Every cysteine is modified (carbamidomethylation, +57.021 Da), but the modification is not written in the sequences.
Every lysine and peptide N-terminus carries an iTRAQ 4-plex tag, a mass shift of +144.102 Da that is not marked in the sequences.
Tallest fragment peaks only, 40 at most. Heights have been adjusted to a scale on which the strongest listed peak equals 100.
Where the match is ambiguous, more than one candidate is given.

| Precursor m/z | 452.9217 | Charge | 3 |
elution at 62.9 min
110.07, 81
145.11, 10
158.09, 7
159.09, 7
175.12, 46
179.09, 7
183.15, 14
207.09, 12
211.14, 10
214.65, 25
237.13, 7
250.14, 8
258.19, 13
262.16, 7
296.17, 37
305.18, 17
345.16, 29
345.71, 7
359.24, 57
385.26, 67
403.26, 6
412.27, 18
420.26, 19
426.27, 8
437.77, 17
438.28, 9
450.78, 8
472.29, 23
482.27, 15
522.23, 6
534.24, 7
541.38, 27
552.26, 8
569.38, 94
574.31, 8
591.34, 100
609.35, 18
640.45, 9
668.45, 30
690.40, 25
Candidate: LTPIVHS(ph)PLR (99%)
Modified residues: phosphorylation on S7
Molecular formula: C56[13C]3H102N16[15N]O17P
Backbone bonds with an ion: 7 of 9
Protein: Apoptosis-stimulating of p53 protein 1 (PPP1R13B, Q96KQ4)
Position in protein: 675-684
Precursor neutral mass: 1355.743 Da
Residues the ladder does not order: P3-I4, P8-L9
Fragment matches:
175.12 y1
385.26 y3
552.26 y4
345.16 y5^2
258.19 b1
359.24 b2
569.38 b4
668.45 b5
403.26 b6^2
158.09 y1-17
534.24 y4-18
591.34 y5-98
296.17 y5-98^2
690.40 y6-98
345.71 y6-98^2
450.78 y8-98^2
438.28 b3-18
437.77 b7-98^2
541.38 a4
640.45 a5
420.26 prec-98^3
183.15 internal-PI-28
211.14 internal-PI
237.13 internal-VH
110.07 imm H
145.11 intact tag

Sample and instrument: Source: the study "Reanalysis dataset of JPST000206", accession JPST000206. Sample source (organism): Homo sapiens. Recorded for this sample: strain: HCT116; material: cells; extract: IMAC phosphopeptide enrichment; itraq mix: metastatic clone (116, 117) and non-metastatic parent clone (114, 115). Digestion enzyme: trypsin. Instrument = LTQ Orbitrap Velos.